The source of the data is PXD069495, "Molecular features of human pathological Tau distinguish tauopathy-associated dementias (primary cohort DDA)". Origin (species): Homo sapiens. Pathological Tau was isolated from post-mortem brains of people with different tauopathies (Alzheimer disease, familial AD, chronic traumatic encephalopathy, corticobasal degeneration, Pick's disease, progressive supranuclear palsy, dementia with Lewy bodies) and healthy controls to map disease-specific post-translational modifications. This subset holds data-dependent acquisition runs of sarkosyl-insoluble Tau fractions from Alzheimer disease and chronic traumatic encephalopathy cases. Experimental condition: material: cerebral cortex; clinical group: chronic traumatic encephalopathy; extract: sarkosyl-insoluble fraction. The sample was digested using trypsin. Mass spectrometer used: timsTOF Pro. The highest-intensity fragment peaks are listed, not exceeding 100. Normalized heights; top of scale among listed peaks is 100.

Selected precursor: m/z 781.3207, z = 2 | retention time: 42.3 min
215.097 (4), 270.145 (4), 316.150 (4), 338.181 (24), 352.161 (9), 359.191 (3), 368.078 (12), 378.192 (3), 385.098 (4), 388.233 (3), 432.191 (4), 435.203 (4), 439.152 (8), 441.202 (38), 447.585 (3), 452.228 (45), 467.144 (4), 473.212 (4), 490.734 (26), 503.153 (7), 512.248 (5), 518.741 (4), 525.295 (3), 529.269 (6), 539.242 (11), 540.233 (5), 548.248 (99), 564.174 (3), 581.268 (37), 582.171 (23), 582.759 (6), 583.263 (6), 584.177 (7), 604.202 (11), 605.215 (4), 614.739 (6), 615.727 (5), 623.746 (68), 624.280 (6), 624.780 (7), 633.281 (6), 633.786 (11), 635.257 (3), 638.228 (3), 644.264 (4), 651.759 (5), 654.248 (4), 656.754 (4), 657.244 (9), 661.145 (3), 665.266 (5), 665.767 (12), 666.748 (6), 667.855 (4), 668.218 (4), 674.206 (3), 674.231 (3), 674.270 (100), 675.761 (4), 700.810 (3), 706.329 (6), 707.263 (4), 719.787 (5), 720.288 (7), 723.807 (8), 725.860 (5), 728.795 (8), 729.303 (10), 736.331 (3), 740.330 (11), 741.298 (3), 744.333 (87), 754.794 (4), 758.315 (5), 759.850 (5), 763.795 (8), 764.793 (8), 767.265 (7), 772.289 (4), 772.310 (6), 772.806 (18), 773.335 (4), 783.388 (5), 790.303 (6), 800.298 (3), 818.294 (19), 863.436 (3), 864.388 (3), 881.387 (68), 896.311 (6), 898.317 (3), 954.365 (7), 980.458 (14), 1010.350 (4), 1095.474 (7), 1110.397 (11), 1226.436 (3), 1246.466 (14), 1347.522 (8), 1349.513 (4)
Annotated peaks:
338.181,y2 +YR
452.228,y3 +N
581.268,y4 +E
744.333,y5 +Y
881.387,y6 +H
441.202,y6^2
980.458,y7 +V
490.734,y7^2
1095.474,y8 +D
548.248,y8^2
1246.466,y9 +C(triox)
623.746,y9^2
1347.522,y10 +T
674.270,y10^2
723.807,y11^2 +V
316.150,b3 +DVT
467.144,b4 +C(triox)
582.171,b5 +D
818.294,b7 +VH
1110.397,b9 +YE
435.203,y3-NH3
432.191,y6-H2O^2
539.242,y8-H2O^2
614.739,y9-H2O^2
665.266,y10-H2O^2
800.298,b7-H2O
439.152,a4
790.303,a7
772.310,precursor-H2O^2
772.806,precursor-NH3^2
352.161,int. DVH
368.078,int. TC(triox)D
503.153,int. C(triox)DVH
Leading candidate: DVTC(triox)DVHYENYR
Est. probability: 90%
Not ruled out: -
Mods: trioxidation on C4
Calculated monoisotopic mass: 1560.6151 Da
Bond coverage: 10 of 11
Source protein: Septin-5 (SEPTIN5, Q99719)
Location: 297-308
Organism: Homo sapiens